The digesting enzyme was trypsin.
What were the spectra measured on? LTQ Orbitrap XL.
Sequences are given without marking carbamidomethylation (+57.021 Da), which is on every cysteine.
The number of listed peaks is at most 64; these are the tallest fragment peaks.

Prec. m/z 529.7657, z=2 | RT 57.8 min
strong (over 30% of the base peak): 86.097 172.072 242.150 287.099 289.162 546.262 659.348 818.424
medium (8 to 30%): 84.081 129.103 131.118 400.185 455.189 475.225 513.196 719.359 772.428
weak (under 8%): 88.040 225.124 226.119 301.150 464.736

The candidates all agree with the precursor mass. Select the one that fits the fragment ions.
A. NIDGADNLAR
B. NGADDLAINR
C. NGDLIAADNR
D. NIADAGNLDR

C, which is NGDLIAADNR.

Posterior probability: 99%
Peak annotations: 289.162: y2, 475.225: y4, 546.262: y5, 659.348: y6, 772.428: y7, 172.072: b2, 287.099: b3, 400.185: b4, 86.097: imm L/I, 88.040: imm D